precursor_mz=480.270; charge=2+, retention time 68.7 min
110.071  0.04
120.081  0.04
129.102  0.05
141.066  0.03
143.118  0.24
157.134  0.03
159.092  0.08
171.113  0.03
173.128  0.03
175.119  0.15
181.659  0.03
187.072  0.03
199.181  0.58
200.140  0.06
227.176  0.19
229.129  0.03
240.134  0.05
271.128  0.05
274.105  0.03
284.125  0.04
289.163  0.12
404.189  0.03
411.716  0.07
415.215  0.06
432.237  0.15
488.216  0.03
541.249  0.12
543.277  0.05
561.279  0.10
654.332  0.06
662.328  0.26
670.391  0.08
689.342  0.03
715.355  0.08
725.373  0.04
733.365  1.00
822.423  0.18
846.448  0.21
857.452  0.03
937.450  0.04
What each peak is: immonium W 159.092 | y1 175.119 | a2 199.181 | b2 227.176 | y2-NH3 229.129 | y3 432.237 | ATEW internal 488.216 | y4 561.279 | y5 662.328 | y6-H2O 715.355 | y6 733.365 | y7 846.448
Best match: LLATEWAR, probability 0.99
Formula: C44H70N12O12 | Monoisotopic mass: 958.5236 Da | Bond coverage: 6 of 7 | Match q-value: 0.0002 | Source protein: AP-4-A phosphorylase (Rv2613c, P9WMK9) | Location: 186-193 | Species: Mycobacterium tuberculosis | Residues the ladder does not order: W6-A7
Further peaks fit a co-eluting peptide: GIADSLGLEKDPAIHDNR, 4+, precursor 481.00. Ions: b2 171.113 | y2 289.163 | y3 404.189 | y4 541.249 | y5 654.332 | y6 725.373 | y7 822.423 | y8 937.450

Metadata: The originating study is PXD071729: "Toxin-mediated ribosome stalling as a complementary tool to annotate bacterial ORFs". Organism(s): Mycobacterium tuberculosis H37Rv. The proteins underwent trypsin digestion. Instrument used: Orbitrap Eclipse.